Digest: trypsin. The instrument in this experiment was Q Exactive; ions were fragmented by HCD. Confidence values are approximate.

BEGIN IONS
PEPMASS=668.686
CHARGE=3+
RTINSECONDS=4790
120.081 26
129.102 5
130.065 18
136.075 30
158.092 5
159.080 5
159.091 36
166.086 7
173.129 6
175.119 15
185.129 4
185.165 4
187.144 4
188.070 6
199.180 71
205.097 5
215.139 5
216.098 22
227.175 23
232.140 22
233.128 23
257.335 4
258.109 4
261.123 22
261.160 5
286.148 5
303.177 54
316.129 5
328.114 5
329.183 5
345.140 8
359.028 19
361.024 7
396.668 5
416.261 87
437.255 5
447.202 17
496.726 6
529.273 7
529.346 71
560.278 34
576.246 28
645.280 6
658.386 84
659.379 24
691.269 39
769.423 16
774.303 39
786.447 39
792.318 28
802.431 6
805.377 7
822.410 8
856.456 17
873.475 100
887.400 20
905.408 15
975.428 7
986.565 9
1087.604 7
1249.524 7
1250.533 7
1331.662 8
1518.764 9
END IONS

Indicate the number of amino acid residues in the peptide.
It has 17 residues.

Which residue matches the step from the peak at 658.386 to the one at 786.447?
The gap amounts to 128.061; the matching residue is glutamine (Q) at residue mass 128.059.

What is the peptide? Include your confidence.
LIPYWEDTISQELLAGR - secure, 99%

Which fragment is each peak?
175.119: y1
232.140: y2
303.177: y3
416.261: y4
529.346: y5
658.386: y6
786.447: y7
873.475: y8
986.565: y9
1087.604: y10
227.175: b2
158.092: y1-NH3
286.148: y3-NH3
769.423: y7-NH3
856.456: y8-NH3
199.180: a2
185.129: int LA
187.144: int TI-CO
215.139: int TI
216.098: int SQ
233.128: int PY-CO
258.109: int QE
261.123: int PY
316.129: int WE
329.183: int ISQ
345.140: int SQE
447.202: int PYW
576.246: int PYWE
691.269: int PYWED
792.318: int PYWEDT
136.075: immonium Y
159.091: immonium W

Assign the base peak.
That's y8 at m/z 873.475, in other words the last 8 residues (SQELLAGR), charge 1+.

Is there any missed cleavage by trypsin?
No site was missed.